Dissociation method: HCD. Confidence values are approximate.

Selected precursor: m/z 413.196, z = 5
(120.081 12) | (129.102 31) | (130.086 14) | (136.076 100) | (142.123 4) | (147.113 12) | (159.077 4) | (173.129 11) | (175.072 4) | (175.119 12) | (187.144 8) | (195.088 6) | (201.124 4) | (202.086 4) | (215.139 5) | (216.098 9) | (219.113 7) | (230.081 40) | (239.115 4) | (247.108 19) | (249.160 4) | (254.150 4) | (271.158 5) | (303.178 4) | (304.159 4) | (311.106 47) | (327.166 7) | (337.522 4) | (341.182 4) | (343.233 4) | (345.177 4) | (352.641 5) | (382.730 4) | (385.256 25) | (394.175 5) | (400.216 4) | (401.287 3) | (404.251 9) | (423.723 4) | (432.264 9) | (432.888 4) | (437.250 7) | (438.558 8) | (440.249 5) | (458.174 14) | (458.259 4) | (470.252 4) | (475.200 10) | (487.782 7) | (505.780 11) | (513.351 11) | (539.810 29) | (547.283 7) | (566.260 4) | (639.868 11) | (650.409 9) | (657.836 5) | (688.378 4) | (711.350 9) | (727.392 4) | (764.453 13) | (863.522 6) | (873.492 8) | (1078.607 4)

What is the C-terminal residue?
Lysine [K].

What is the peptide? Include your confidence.
  YM(ox)FQYDSTHGKFHGTVK	99%

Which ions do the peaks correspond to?
147.113: y1; 404.251: y4; 271.158: y5++; 688.378: y6; 873.492: y8; 437.250: y8++; 505.780: y9++; 337.522: y9+++; 400.216: y11+++; 438.558: y12+++; 311.106: b2; 458.174: b3; 129.102: y1-H2O; 130.086: y1-NH3; 247.108: b2-CH4SO; 394.175: b3-CH4SO; 470.252: internal HGKF; 120.081: imm. F; 136.076: imm. Y
Probably mixed in: LTGVSISQVNHKPLR [z=4] - 175.119: y1; 215.139: b2; 385.256: y3; 458.259: b5; 513.351: y4; 650.409: y5; 764.453: y6; 863.522: y7; 1078.607: y9